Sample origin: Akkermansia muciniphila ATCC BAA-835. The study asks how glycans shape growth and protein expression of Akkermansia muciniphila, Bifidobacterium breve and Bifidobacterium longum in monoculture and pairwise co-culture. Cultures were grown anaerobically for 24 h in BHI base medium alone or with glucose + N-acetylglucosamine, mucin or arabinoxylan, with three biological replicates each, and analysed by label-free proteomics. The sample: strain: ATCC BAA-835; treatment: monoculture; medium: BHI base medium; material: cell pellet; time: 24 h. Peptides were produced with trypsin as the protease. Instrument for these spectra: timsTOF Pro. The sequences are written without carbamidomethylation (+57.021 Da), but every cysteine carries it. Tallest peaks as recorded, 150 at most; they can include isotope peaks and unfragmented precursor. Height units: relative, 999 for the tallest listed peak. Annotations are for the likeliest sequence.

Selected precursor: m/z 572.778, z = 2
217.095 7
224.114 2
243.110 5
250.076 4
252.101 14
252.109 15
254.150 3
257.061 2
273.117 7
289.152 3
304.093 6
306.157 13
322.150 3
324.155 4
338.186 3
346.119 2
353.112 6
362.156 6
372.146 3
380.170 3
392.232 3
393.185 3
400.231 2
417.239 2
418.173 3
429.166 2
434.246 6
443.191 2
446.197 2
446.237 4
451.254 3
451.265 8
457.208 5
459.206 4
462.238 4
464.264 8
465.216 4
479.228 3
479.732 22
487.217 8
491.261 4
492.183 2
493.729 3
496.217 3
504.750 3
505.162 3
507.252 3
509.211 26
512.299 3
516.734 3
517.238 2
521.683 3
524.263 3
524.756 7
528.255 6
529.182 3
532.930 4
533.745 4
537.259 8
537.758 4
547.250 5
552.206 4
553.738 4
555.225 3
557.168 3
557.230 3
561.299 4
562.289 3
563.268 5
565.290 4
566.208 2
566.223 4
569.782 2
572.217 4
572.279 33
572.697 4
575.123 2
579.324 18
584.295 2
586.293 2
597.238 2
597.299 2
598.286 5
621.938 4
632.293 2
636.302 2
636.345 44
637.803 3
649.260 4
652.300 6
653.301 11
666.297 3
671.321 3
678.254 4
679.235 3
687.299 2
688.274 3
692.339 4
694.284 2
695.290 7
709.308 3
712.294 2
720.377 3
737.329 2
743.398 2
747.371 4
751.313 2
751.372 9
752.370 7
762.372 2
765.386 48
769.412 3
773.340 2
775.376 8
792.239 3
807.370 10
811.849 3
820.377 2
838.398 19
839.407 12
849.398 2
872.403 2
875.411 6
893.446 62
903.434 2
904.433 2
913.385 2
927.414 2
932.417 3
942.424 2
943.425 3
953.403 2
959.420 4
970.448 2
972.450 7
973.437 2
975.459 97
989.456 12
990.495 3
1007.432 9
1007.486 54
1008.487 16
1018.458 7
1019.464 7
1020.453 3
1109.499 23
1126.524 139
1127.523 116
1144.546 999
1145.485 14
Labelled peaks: 338.186 = y2 +YR; 451.265 = y3 +L; 579.324 = y4 +Q; 636.345 = y5 +G; 765.386 = y6 +E; 893.446 = y7 +Q; 1007.486 = y8 +N; 252.109 = b2 +HN; 380.170 = b3 +Q; 509.211 = b4 +E; 566.223 = b5 +G; 694.284 = b6 +Q; 807.370 = b7 +L; 747.371 = y6-H2O; 362.156 = b3-H2O; 492.183 = b4-NH3; 953.403 = b8-NH3; 224.114 = a2; 666.297 = a6; 1144.546 = parent; 1008.487 = y8 isotope
Leading candidate: HNQEGQLYR (99%)
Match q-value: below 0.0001
Source protein: Hyalurononglucosaminidase (Amuc_0052, B2ULA9)
Protein positions: 545-553
Neutral mass: 1143.541 Da
Order not fixed by the main ion series: Y8-R9